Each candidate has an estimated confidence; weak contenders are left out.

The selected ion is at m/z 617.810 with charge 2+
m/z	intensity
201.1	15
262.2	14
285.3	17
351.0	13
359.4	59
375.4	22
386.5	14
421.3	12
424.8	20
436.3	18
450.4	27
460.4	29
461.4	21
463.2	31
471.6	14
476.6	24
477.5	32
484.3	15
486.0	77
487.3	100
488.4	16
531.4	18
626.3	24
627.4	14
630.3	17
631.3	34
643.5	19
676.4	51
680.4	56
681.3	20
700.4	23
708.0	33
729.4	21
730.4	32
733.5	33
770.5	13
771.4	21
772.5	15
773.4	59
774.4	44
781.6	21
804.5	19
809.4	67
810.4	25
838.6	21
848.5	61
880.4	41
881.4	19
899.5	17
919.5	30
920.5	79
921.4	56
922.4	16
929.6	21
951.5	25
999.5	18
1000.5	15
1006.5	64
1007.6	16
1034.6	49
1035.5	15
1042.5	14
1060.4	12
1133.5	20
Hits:
- VTDDQAVMLSR | 90%
- EVSADM[+15.9949]VQALR | 5%
Another sequence also explains some of the peaks.
PTMs: none
Share of listed intensity explained: 16%
Bonds covered: 9 of 10
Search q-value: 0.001
Protein match: Ribonuclease Y 1 (rny1, Q6MNQ3)
Measured neutral mass: 1233.605 Da
Labelled peaks, taking the likeliest candidate:
- 676.4: y6
- 1034.6: y9
- 919.5: y8
- 460.4: y8^2
- 375.4: y3
- 729.4: b7
- 804.5: y7
- 630.3: b6
- 201.1: b2
- 1035.5: y9 iso1
- 262.2: y2
- 1042.5: b10-H2O
- 1060.4: b10

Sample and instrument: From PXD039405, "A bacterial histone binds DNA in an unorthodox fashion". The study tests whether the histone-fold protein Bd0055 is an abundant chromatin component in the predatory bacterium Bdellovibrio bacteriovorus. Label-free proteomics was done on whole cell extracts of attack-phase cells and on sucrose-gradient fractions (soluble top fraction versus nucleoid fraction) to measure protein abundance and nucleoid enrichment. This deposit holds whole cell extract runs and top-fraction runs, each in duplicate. Sample conditions: organism: Bdellovibrio bacteriovorus; material: cells; extract: sucrose gradient top fraction (soluble cytosolic proteins); method: LTQ Orbitrap Velos, CID, 120 min stepped gradient. Protease used: trypsin. The technique used to fragment the peptides was CID. Fragments were measured at unit resolution, so match them within 0.5 m/z.